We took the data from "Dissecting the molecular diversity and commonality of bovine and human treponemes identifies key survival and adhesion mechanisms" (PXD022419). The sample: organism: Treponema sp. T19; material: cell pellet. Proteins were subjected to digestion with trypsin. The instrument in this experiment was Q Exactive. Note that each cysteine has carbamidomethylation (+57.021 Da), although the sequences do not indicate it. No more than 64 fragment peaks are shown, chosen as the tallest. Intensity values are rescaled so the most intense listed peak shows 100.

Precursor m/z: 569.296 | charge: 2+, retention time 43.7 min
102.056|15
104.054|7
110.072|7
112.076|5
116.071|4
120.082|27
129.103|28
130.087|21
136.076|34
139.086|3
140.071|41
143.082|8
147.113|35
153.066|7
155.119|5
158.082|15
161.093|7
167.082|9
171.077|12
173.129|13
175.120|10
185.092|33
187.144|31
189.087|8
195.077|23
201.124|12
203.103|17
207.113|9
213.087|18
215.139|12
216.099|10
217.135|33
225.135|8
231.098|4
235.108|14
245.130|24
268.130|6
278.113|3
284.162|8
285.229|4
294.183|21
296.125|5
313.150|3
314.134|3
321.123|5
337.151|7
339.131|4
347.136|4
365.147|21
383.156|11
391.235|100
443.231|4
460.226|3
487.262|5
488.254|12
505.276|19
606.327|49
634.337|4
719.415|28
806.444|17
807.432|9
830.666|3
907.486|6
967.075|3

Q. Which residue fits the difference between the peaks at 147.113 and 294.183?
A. gap=147.070; residue=phenylalanine (F); residue mass=147.068

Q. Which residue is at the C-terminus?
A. Lysine, symbol K.

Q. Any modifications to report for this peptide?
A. Nope.

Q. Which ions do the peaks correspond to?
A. 102.056 is a1, 120.082 is Imm-F, 129.103 is y1-H2O, 130.087 is y1-NH3, 147.113 is y1, 161.093 is internal-TS-CO, 171.077 is internal-TS-H2O, 173.129 is internal-SI-CO, 187.144 is internal-IT-CO, 189.087 is internal-TS, 201.124 is internal-SI, 203.103 is a2, 213.087 is b2-H2O, 215.139 is internal-IT, 216.099 is internal-TN, 217.135 is internal-PF-CO, 231.098 is b2, 245.130 is internal-PF, 294.183 is y2, 313.150 is internal-TNP, 314.134 is b3-H2O, 391.235 is y3, 488.254 is y4-NH3, 505.276 is y4, 606.327 is y5, 719.415 is y6, 806.444 is y7, 907.486 is y8

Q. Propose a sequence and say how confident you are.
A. ETTSITNPFK [confident, 99%]

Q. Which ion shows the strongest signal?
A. The m/z 391.235 peak is y3, meaning the last 3 residues (PFK), charge 1+.

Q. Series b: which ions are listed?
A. b2.